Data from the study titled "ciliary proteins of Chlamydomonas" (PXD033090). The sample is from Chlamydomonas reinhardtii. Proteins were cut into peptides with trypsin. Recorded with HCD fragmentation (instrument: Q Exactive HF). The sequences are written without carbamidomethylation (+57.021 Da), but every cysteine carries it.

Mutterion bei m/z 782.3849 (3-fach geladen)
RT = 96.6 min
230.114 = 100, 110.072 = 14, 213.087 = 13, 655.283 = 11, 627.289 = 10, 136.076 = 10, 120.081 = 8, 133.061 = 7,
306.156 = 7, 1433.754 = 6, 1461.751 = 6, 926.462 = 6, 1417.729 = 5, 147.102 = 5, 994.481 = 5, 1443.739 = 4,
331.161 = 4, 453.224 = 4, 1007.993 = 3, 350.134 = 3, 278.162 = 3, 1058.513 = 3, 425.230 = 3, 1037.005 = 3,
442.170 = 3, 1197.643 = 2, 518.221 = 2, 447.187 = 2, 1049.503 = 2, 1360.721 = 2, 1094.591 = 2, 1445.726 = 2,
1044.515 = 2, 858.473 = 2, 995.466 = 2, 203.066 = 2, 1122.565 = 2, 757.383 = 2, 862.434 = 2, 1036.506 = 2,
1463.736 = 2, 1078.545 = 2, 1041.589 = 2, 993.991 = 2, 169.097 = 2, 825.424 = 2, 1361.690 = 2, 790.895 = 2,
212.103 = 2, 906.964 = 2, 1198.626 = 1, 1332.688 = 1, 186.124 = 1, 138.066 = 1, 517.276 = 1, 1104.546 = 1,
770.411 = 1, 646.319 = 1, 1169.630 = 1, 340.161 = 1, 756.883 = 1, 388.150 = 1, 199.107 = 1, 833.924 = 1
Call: SDFPAHPIEPRPPAPGGQYTPN
Certainty: 99%
Chemical formula: C106H153N29O32
Calculated monoisotopic mass: 2344.1236 Da
Error: +3.9 ppm
Intensity explained: 71%
Bond coverage: 12 of 21
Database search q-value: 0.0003
Protein match: Uncharacterized protein (CHLRE_14g613550v5, A0A2K3CXE3)
Location: 206-227
Protein's organism: Chlamydomonas reinhardtii
Peptide ends: one end was not made by the enzyme
Residues whose order the peaks leave open: S1-D2, P7-A14, P15-G16
Peaks accounted for: 110.072 immonium H | 120.081 immonium F | 133.061 y(1) | 136.076 immonium Y | 169.097 internal PA | 199.107 internal TP | 203.066 b(2) | 212.103 y(2)-H2O | 213.087 y(2)-NH3 | 230.114 y(2) | 306.156 internal PAH | 331.161 y(3) | 340.161 internal PGGQ | 350.134 b(3) | 447.187 b(4) | 453.224 internal FPAH | 518.221 b(5) | 627.289 a(6) | 655.283 b(6) | 756.883 b(14) 2+ | 757.383 b(14) 2+ isotope | 833.924 b(16) 2+ | 862.434 b(17) 2+ | 926.462 b(18) 2+ | 1007.993 b(19) 2+ | 1049.503 b(20)-H2O 2+ | 1058.513 b(20) 2+